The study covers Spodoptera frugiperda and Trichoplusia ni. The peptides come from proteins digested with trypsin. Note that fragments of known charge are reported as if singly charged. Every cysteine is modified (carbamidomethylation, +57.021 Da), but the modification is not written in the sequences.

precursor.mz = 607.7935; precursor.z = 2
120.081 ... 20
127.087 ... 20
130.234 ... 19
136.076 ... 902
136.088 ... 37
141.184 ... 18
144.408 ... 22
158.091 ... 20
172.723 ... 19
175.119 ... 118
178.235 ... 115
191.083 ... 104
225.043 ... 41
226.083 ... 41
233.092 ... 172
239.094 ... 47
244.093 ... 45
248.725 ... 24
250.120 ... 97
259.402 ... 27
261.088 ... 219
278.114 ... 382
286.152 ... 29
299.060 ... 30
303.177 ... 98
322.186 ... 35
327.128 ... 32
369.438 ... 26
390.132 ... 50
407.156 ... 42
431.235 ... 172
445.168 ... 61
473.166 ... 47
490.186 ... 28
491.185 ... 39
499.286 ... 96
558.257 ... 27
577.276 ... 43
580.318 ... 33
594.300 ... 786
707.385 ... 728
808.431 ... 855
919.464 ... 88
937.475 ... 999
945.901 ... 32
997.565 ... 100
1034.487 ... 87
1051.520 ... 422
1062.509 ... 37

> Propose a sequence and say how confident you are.
YNETLYQQR (99%)

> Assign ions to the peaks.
{"136.076": "imm(Y)", "158.091": "y1-NH3", "175.119": "y1", "226.083": "int(NE-H2O)", "244.093": "int(NE)", "250.120": "a2", "261.088": "b2-NH3", "278.114": "b2", "286.152": "y2-NH3", "303.177": "y2", "390.132": "b3-NH3", "407.156": "b3", "431.235": "y3", "577.276": "y4-NH3", "594.300": "y4", "707.385": "y5", "808.431": "y6", "919.464": "y7-H2O", "937.475": "y7", "1034.487": "y8-NH3", "1051.520": "y8"}

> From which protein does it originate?
LOW QUALITY PROTEIN: GRB10-interacting GYF protein 2-like (LOC113495531, A0A7E5VP23, Trichoplusia ni), residues 136 to 144 (other genes whose proteins hold it: 1).

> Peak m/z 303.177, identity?
Assignment for m/z 303.177: y2, i.e. the last 2 residues (QR), charge 1+.

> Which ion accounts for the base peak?
Assignment for m/z 937.475: y7, i.e. the last 7 residues (ETLYQQR), charge 1+.

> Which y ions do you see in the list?
y1, y2, y3, y4, y5, y6, y7 and y8.